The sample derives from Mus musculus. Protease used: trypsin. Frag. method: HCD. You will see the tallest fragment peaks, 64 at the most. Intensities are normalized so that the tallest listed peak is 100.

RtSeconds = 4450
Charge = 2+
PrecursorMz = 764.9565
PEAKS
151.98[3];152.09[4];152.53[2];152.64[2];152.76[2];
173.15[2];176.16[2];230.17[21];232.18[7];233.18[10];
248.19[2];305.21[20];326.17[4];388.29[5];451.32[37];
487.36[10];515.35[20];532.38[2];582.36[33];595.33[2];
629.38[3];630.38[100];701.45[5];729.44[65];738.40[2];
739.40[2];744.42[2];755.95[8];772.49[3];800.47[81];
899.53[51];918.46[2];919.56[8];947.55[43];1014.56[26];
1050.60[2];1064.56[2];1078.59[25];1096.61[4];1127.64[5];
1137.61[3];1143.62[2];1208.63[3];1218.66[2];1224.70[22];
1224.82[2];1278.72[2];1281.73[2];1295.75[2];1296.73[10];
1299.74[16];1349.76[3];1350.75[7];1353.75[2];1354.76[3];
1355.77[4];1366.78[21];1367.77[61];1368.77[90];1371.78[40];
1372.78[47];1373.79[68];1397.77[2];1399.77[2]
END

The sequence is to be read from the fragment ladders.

Precursor at m/z 764.9565 and 2+, hence neutral mass 1527.898 Da.

y ladder, read from the C-terminal end, beginning with water plus a proton (19.018):
y1 451.32: +432.30 = K(+304.21)
y2 582.36: +131.04 = M
y(n) 899.53: +317.17 = residues left unassigned
y(n) 1014.56: +115.03 = D
y(n) 1127.64: +113.08 = L/I
Final y -> MH+: 401.27 = P with the terminal +304.21

From a start of one proton (1.007), the b ions read from the N-terminal end:
b2 515.35: +514.34 = maybe L/I + P, after taking off the terminal +304.21; order not shown
b3 630.38: +115.03 = D
b(n) 947.55: +317.17 = residues left unassigned
b(n) 1078.59: +131.04 = M
Final b -> MH+ less water: 432.31 = K(+304.21)

The steps fix [TMTpro]-PLD[gap 317.17]MK[TMTpro], where a mass stands for residues that they leave open. L is written for L/I.

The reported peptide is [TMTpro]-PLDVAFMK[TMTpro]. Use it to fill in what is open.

- VAF: calculated 317.174, observed 317.17
The whole peptide comes to 1527.898 Da, against 1527.898 measured.

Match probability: 99%
Peak labels: 451.32: y1+; 582.36: y2+; 899.53: y5+; 1014.56: y6+; 1127.64: y7+; 515.35: b2+; 630.38: b3+; 947.55: b6+; 1078.59: b7+; 487.36: a2+; 919.56: a6+; 1050.60: a7+; 755.95: prec-H2O++; 305.21: tag ion